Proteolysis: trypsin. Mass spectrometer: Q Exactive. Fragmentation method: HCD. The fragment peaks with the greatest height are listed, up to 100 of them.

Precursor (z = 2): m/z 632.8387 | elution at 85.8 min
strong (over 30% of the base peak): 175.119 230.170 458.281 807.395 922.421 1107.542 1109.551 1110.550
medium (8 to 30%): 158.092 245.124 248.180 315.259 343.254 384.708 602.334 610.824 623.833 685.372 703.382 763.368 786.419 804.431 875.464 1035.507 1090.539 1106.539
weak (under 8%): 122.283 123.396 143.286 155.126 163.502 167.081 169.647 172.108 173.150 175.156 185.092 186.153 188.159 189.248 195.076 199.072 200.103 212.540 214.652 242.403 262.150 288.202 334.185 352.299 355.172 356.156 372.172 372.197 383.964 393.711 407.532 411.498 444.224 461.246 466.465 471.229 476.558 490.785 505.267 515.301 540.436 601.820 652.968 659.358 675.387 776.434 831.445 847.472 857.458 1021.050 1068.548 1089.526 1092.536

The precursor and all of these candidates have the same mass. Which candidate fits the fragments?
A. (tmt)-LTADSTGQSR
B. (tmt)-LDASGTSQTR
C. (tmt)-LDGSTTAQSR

Candidate C: (tmt)-LDGSTTAQSR. Ion types: b and y; matched: 6 for A, 6 for B and 12 for C.

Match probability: 0.99
Ions assigned:
cleaved tag: 230.170
y8+: 807.395
b2+: 458.281
y1+: 175.119
y9+: 922.421
prec-H2O++: 623.833
b7+: 875.464
b6+: 804.431
y1-NH3+: 158.092
a1+: 315.259
b1+: 343.254
y2-NH3+: 245.124
b5+: 703.382
b6-H2O+: 786.419
b4+: 602.334
b5-H2O+: 685.372
b3+: 515.301
y4+: 461.246
y2+: 262.150
a7+: 847.472
a6+: 776.434
internal AQ: 200.103
b7-H2O+: 857.458
a5+: 675.387
y3-H2O+: 372.197
y4-NH3+: 444.224
internal AQ-CO: 172.108